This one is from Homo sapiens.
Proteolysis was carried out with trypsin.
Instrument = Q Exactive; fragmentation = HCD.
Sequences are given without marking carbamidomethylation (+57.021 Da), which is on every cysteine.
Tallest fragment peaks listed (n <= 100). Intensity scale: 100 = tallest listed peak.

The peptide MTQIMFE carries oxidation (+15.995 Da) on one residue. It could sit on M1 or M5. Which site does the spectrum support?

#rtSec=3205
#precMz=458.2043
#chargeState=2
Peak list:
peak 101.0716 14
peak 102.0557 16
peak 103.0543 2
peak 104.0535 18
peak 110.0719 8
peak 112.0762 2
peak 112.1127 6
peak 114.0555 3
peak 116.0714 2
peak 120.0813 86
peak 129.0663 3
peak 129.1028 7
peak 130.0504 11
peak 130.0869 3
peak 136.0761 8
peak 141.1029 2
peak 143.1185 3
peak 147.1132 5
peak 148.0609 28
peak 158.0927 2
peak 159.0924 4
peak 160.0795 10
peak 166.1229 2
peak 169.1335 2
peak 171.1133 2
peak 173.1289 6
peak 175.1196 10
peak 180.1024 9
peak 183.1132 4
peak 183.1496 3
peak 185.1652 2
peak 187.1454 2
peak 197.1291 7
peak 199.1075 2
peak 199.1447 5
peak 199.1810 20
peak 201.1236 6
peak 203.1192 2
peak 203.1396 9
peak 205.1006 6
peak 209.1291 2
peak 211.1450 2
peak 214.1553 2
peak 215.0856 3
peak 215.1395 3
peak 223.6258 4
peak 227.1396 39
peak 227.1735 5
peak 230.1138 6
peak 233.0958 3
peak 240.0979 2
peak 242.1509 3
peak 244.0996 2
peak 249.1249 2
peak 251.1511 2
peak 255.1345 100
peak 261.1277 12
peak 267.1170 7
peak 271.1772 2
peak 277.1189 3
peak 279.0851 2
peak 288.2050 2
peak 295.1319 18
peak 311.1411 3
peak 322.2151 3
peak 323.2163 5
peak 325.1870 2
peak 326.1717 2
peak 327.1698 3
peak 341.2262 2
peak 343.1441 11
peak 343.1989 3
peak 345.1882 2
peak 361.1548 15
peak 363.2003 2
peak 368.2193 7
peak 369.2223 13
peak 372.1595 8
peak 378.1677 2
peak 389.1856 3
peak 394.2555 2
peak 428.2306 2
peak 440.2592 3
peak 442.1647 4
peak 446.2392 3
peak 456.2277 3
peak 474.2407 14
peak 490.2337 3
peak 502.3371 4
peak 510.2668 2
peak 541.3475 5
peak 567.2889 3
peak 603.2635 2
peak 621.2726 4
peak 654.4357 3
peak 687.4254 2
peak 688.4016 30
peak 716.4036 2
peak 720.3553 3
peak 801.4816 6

MTQIM[+15.9949]FE, with M5 as the site. What is seen for b3+ at 361.1548, y3+ at 442.1647 and b4+ at 474.2407 fits M5 and does not fit M1.

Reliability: very strong, 98%
Fragment annotation: 148.0609 is y1+ | 295.1319 is y2+ | 442.1647 is y3+ | 233.0958 is b2+ | 361.1548 is b3+ | 474.2407 is b4+ | 621.2726 is b5+ | 130.0504 is y1-H2O+ | 277.1189 is y2-H2O+ | 378.1677 is y3-CH4SO+ | 720.3553 is y6-CH4SO+ | 215.0856 is b2-H2O+ | 343.1441 is b3-H2O+ | 456.2277 is b4-H2O+ | 603.2635 is b5-H2O+ | 205.1006 is a2+ | 325.1870 is internal TQI-H2O | 343.1989 is internal TQI | 389.1856 is internal QIM[+15.9949] | 490.2337 is internal TQIM[+15.9949] | 101.0716 is immonium Q | 102.0557 is immonium E | 104.0535 is immonium M | 120.0813 is immonium F